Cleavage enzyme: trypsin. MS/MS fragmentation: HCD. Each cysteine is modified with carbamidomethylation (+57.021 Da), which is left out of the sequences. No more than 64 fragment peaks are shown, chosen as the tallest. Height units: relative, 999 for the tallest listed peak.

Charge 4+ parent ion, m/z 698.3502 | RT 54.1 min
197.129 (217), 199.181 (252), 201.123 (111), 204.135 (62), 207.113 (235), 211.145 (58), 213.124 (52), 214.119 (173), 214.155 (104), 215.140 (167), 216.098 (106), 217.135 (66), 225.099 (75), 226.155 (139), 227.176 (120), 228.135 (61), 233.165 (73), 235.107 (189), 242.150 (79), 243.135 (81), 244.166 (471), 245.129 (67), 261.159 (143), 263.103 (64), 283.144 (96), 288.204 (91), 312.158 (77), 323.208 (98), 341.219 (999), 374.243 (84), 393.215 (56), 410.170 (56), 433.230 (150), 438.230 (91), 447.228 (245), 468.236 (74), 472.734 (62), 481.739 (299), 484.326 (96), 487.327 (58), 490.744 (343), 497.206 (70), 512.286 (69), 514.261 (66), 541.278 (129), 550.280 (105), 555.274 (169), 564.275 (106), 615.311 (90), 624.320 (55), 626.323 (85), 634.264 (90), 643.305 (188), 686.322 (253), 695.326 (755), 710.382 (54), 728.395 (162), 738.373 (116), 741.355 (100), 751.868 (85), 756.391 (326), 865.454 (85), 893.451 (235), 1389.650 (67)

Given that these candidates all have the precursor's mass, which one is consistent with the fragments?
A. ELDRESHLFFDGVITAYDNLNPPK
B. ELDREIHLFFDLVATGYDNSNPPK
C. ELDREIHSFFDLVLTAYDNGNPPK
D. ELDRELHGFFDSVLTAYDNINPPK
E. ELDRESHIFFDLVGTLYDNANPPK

Answer: C (ELDREIHSFFDLVLTAYDNGNPPK).

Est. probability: 99%
Ions assigned: internal SF-CO at 207.113; a(2) at 215.140; internal HS at 225.099; y(2)-H2O at 226.155; y(4)²⁺ at 228.135; internal SF at 235.107; b(2) at 243.135; y(2) at 244.166; internal FD at 263.103; y(3)-H2O at 323.208; y(3) at 341.219; internal FFD at 410.170; y(4)-NH3 at 438.230; b(7)²⁺ at 447.228; b(8)-H2O²⁺ at 481.739; b(8)²⁺ at 490.744; internal SFFD at 497.206; y(5) at 512.286; b(4) at 514.261; b(9)-H2O²⁺ at 555.274; b(9)²⁺ at 564.275; a(5) at 615.311; y(6) at 626.323; b(5) at 643.305; b(11)-H2O²⁺ at 686.322; b(11)²⁺ at 695.326; a(6) at 728.395; b(6)-H2O at 738.373; y(7) at 741.355; b(12)²⁺ at 751.868; b(6) at 756.391; a(7) at 865.454; b(7) at 893.451; b(11) at 1389.650